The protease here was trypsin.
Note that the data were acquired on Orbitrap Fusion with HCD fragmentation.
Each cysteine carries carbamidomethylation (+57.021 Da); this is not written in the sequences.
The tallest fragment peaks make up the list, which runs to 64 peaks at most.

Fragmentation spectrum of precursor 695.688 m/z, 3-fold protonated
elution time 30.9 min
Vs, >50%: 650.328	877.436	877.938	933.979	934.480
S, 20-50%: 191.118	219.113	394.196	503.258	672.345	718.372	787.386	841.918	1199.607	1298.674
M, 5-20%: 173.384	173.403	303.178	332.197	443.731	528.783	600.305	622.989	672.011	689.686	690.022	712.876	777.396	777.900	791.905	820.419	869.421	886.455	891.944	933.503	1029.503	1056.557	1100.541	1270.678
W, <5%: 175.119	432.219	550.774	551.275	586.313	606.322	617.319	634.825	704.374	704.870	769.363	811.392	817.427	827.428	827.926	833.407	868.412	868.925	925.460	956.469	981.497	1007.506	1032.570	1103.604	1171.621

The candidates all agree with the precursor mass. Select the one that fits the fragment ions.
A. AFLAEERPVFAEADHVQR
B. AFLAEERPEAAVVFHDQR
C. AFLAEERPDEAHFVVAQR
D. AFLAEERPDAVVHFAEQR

Result: D, AFLAEERPDAVVHFAEQR.

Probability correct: 99%
Explained peaks: 175.119 y1, 191.118 a2, 219.113 b2, 303.178 y2, 332.197 b3, 394.196 y6^2, 432.219 y3, 443.731 y7^2, 503.258 y4, 528.783 y9^2, 550.774 b10^2, 551.275 b10^2 isotope, 600.305 b11^2, 622.989 y16^3, 634.825 y11^2, 650.328 y5, 672.011 y17^3, 672.345 y17^3 isotope, 689.686 precursor-H2O^3, 690.022 precursor-H2O^3 isotope, 712.876 y12^2, 718.372 b13^2, 777.396 y13^2, 777.900 y13^2 isotope, 787.386 y6, 791.905 b14^2, 817.427 b7, 827.428 b15^2, 827.926 b15^2 isotope, 833.407 y14-NH3^2, 841.918 y14^2, 868.925 y15-NH3^2, 869.421 y7-NH3, 877.436 y15^2, 877.938 y15^2 isotope, 886.455 y7, 891.944 b16^2, 925.460 y16-NH3^2, 933.979 y16^2, 934.480 y16^2 isotope, 1007.506 y17^2, 1029.503 b9, 1056.557 y9, 1100.541 b10, 1199.607 b11, 1270.678 a12, 1298.674 b12